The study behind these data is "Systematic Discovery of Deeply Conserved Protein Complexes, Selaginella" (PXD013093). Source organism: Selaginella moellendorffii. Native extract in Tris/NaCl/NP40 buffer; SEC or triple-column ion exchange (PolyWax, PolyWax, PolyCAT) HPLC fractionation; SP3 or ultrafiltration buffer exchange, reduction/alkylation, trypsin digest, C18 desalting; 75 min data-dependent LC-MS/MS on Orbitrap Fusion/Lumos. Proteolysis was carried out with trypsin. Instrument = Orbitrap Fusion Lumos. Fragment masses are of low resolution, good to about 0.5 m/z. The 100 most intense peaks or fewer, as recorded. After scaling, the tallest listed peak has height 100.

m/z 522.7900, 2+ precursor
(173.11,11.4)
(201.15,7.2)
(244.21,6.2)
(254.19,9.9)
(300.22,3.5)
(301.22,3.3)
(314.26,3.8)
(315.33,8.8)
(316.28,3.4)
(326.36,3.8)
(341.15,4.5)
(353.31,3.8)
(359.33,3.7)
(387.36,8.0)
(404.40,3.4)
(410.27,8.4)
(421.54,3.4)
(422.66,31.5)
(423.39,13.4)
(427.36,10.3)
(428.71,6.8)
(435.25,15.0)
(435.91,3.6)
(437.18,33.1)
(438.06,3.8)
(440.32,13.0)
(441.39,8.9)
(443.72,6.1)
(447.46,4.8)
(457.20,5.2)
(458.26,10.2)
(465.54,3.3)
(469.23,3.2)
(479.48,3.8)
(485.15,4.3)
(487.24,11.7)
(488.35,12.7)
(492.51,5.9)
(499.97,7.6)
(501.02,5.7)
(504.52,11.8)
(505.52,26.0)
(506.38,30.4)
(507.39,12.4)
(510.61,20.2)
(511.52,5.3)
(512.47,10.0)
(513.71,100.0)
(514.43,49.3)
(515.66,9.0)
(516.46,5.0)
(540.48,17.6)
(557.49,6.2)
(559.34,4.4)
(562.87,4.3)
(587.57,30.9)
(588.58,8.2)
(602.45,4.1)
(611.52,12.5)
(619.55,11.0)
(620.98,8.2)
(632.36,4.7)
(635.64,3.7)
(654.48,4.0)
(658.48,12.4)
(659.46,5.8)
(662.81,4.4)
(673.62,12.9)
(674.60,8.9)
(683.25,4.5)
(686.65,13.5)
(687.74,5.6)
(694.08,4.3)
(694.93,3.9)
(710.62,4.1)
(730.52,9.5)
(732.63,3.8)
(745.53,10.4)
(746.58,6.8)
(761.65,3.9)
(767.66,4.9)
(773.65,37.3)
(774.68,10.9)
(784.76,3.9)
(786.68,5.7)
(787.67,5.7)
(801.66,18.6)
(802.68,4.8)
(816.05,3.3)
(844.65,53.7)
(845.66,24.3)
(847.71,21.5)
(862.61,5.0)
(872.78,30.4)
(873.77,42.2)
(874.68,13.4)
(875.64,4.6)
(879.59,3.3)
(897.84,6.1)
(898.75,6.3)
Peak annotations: 244.21 [y2 +PK] | 315.33 [y3 +A] | 557.49 [y5 +EL] | 658.48 [y6 +T] | 844.65 [y7 +W] | 422.66 [y7++] | 201.15 [b2 +SL] | 387.36 [b3 +W] | 488.35 [b4 +T] | 730.52 [b6 +EL] | 801.66 [b7 +A] | 540.48 [y5-NH3] | 173.11 [a2] | 359.33 [a3] | 513.71 [parent-H2O++] | 659.46 [y6 isotope] | 802.68 [b7 isotope] | 845.66 [y7 isotope]
Best hit: SLWTELAPK (0.99)
Mods: none
Molecular formula: C49H77N11O14
Mass error: +0.3 ppm
Intensity explained: 30%
Protein match: Alpha-1,3-mannosyl-glycoprotein 2-beta-N-acetylglucosaminyltransferase (GntI, D8S8W9)
Location: 262-270
Residues whose order the peaks leave open: S1-L2, E5-L6, P8-K9